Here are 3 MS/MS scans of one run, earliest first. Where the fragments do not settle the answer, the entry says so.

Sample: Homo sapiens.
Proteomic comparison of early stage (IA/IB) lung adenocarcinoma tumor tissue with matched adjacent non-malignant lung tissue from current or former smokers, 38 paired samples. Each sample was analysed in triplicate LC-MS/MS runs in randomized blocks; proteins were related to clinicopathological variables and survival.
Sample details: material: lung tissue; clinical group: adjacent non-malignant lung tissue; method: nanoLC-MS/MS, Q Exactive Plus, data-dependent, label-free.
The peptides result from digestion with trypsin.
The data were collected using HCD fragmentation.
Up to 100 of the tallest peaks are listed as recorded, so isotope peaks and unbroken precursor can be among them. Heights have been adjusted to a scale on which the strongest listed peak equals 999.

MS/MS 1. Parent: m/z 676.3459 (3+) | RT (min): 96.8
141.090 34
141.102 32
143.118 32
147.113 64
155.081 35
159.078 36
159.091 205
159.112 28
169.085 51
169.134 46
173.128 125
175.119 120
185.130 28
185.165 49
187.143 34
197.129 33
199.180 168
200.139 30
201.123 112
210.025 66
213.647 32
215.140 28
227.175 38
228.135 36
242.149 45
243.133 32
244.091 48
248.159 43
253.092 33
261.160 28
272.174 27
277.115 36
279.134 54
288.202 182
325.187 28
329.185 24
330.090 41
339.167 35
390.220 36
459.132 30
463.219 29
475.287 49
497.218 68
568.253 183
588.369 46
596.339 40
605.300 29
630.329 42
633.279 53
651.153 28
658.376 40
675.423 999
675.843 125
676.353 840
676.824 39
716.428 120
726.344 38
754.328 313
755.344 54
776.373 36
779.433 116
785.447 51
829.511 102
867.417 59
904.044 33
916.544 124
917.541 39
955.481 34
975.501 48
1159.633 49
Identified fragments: [(147.113, "y1"), (248.159, "y2"), (475.287, "y4"), (588.369, "y5"), (716.428, "y6"), (829.511, "y7"), (916.544, "y8"), (253.092, "b2"), (497.218, "b4"), (568.253, "b5"), (754.328, "b6"), (867.417, "b7"), (159.091, "Imm-W"), (917.541, "y8 isotope")]
Likeliest peptide: HDMLAWIN(deam)ESLQLNLTK, low, 55%; or HDMLAWINESLQLNLTK via the M+1 peak, low, 45%

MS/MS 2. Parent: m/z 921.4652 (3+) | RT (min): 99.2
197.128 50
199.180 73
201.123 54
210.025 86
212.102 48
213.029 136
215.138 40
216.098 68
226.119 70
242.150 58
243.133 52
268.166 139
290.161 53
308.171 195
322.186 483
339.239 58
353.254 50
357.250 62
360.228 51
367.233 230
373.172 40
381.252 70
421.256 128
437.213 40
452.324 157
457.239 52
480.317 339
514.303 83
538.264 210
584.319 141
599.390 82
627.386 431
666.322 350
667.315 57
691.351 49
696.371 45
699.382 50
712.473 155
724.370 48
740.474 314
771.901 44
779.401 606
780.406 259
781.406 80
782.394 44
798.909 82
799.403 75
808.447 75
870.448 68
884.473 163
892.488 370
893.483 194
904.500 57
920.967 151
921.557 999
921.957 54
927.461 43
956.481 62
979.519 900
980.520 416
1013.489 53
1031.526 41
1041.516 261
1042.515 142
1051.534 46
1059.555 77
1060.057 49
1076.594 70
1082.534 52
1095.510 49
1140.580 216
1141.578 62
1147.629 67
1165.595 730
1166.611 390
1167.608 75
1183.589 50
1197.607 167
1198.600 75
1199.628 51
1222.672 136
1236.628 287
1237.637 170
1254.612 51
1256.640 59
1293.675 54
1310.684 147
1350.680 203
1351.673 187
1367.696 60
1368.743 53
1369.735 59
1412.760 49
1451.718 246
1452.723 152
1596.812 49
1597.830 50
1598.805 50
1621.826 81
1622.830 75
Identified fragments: [(322.186, "y2"), (437.213, "y3"), (538.264, "y4"), (666.322, "y5"), (779.401, "y6"), (892.488, "y7"), (979.519, "y8"), (1165.595, "y9"), (1236.628, "y10"), (1350.680, "y11"), (1451.718, "y12"), (1621.826, "y14"), (308.171, "b3"), (421.256, "b4"), (584.319, "b5"), (870.448, "b8"), (927.461, "b9"), (1041.516, "b10"), (1140.580, "b11"), (1197.607, "b12"), (1310.684, "b13"), (1596.812, "b16"), (798.909, "b16(2+)"), (290.161, "b3-18"), (724.370, "b7-18"), (1293.675, "b13-17"), (197.128, "internal LT-18"), (201.123, "internal SI"), (215.138, "internal LT"), (216.098, "internal TN"), (242.150, "internal IQ"), (780.406, "y6 isotope"), (781.406, "y6 2nd isotope"), (799.403, "b16(2+) isotope"), (980.520, "y8 isotope"), (1042.515, "b10 isotope"), (1141.578, "b11 isotope"), (1237.637, "y10 isotope"), (1351.673, "y11 isotope"), (1452.723, "y12 isotope"), (1622.830, "y14 isotope")]
Likeliest peptide: GLHLYGTQGNVGLTNAWSIIQTDFR via the M+1 peak, fairly high, 90%
Matched intensity: 55%

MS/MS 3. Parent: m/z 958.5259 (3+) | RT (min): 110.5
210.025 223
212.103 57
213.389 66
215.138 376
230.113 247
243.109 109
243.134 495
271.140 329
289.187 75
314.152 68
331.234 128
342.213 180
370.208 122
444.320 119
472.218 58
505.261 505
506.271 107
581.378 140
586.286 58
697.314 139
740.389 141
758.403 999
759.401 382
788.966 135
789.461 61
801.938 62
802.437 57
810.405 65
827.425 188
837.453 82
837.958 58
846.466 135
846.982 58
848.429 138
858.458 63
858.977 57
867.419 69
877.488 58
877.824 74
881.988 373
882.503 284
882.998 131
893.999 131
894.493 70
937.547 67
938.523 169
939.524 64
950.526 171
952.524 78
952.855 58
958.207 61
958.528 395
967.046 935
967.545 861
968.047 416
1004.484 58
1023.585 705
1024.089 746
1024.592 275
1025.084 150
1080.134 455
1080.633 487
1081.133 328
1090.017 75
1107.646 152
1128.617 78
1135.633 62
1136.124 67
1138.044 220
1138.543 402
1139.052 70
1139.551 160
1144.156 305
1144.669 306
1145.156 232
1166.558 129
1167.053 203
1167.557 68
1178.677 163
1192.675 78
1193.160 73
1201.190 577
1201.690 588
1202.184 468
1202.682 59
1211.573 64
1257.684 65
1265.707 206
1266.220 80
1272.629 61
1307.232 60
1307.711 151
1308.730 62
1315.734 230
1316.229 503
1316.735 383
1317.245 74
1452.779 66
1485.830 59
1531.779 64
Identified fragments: [(331.234, "y3"), (444.320, "y4"), (581.378, "y5"), (937.547, "y8"), (1107.646, "y10"), (1178.677, "y11"), (1307.711, "y12"), (788.966, "y14(2+)"), (846.466, "y15(2+)"), (881.988, "y16(2+)"), (938.523, "y17(2+)"), (967.046, "y18(2+)"), (1023.585, "y19(2+)"), (1080.134, "y20(2+)"), (1144.156, "y21(2+)"), (1201.190, "y22(2+)"), (1315.734, "y24(2+)"), (877.488, "y24(3+)"), (243.134, "b2"), (586.286, "b5"), (827.425, "b7"), (1452.779, "b13"), (837.453, "y15-18(2+)"), (1135.633, "y21-17(2+)"), (1192.675, "y22-17(2+)"), (1307.232, "y24-17(2+)"), (697.314, "b6-17"), (810.405, "b7-17"), (215.138, "a2"), (952.524, "precursor-17(3+)"), (958.207, "precursor(3+)"), (212.103, "internal TQ-18"), (230.113, "internal TQ"), (243.109, "internal QN"), (472.218, "internal TQNQ"), (789.461, "y14(2+) isotope"), (837.958, "y15-18(2+) isotope"), (877.824, "y24(3+) isotope"), (952.855, "precursor-17(3+) isotope"), (967.545, "y18(2+) isotope"), (968.047, "y18(2+) 2nd isotope"), (1024.089, "y19(2+) isotope"), (1024.592, "y19(2+) 2nd isotope"), (1080.633, "y20(2+) isotope"), (1081.133, "y20(2+) 2nd isotope"), (1201.690, "y22(2+) isotope"), (1202.184, "y22(2+) 2nd isotope"), (1202.682, "y22(2+) 3rd isotope"), (1316.229, "y24(2+) isotope"), (1316.735, "y24(2+) 2nd isotope"), (1317.245, "y24(2+) 3rd isotope")]
Likeliest peptide: IETQNQLLGIADRLEAGLEQVHLALK via the M+1 peak, fairly high, 90%
Matched intensity: 62%